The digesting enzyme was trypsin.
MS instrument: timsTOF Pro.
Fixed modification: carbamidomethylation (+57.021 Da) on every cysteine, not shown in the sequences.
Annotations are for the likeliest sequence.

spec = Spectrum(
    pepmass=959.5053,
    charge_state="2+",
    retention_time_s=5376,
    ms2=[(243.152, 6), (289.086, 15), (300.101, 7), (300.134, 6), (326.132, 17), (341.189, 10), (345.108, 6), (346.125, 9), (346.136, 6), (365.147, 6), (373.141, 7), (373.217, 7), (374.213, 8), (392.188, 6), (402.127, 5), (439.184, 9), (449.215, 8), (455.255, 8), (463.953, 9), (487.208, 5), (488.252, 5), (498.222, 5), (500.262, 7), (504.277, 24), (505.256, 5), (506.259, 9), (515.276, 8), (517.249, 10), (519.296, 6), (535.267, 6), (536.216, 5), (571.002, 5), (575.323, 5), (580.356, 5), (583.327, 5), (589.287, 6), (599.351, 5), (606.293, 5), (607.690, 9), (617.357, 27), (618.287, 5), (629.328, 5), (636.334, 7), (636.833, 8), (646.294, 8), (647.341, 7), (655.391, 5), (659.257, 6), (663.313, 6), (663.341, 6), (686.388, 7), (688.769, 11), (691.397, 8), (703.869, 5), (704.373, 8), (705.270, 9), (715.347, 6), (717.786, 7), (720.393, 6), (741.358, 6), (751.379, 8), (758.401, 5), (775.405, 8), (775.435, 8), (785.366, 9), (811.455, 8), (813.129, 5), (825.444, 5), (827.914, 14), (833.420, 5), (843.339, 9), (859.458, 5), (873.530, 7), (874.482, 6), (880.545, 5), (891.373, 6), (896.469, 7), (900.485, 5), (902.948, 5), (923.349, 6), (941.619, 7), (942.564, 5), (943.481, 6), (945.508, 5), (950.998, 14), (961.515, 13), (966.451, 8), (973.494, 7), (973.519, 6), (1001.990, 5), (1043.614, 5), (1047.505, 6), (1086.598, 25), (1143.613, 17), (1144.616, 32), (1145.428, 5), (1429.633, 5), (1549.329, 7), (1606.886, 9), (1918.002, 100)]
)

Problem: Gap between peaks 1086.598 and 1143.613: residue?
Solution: The spacing comes out at 57.015. That corresponds to glycine (G), residue mass 57.021.

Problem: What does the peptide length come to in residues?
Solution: Residues: 17.

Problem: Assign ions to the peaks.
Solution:
- y4, 504.277
- y5 +I, 617.357
- y7 +NQ, 859.458
- y8 +N, 973.494
- y9 +I, 1086.598
- y10 +G, 1143.613
- y11^2+ +Q, 636.334
- y16^2+, 902.948
- b6, 647.341
- b7 +Q, 775.405
- b9 +GI, 945.508
- y5-H2O, 599.351
- b6-H2O, 629.328
- prec-NH3^2+, 950.998
- prec, 1918.002
- y11^2+ 13C, 636.833

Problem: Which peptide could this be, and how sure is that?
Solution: IGTFDLQGINNQIESLR, almost certain

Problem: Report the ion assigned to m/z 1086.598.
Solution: m/z 1086.598 = y9; the last 9 residues (INNQIESLR), charge 1+.

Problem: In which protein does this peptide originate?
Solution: Protein adenylyltransferase SelO, mitochondrial (SPAC20G4.05c, O13890), residues 216 to 232.